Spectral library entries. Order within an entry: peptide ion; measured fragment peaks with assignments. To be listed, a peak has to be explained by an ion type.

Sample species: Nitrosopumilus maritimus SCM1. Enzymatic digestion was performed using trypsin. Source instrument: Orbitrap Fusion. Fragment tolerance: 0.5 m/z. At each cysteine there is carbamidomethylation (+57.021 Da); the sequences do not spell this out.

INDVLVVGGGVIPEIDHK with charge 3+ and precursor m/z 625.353
#1 228.16   9 b2
#2 284.24   30 y2
#3 343.21   29 b3
#4 369.74   18 y6++
#5 399.22   9 y3
#6 425.29   11 b4-NH3 or b9-H2O++
#7 442.28   25 b4
#8 512.35   9 y4
#9 555.39   11 b5
#10 561.34   7 y11++
#11 610.93   10 y12++
#12 641.35   9 y5
#13 654.42   13 b6
#14 717.40   8 y14++
#15 720.45   12 y6-H2O
#16 738.43   100 y6
#17 739.41   38 y6 isotope
#18 851.53   25 y7
#19 852.54   12 y7 isotope
#20 924.54   22 b10
#21 925.57   8 b10 isotope
#22 1064.65   8 y10
#23 1121.58   38 y11
#24 1122.61   19 y11 isotope
#25 1220.73   21 y12
#26 1221.68   9 y12 isotope
Confidence: 99%

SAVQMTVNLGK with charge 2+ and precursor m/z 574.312
#1 129.10   18 y1-H2O
#2 131.06   25 a2
#3 147.11   14 y1
#4 159.09   53 b2
#5 204.13   26 y2
#6 258.14   41 b3
#7 317.25   16 y3
#8 386.23   11 b4
#9 431.29   33 y4
#10 436.78   26 y8-H2O++
#11 530.39   24 y5
#12 531.40   10 y5 isotope
#13 565.35   13 parent-H2O++
#14 600.36   17 b6-H2O
#15 631.49   42 y6
#16 632.38   15 y6 isotope
#17 744.42   10 y7-H2O
#18 762.48   100 y7
#19 763.49   37 y7 isotope
#20 873.50   42 y8-NH3
#21 874.54   14 y8-NH3 isotope
#22 890.54   56 y8
#23 891.56   27 y8 isotope
#24 944.58   18 b9
#25 989.59   15 y9
Confidence: 99%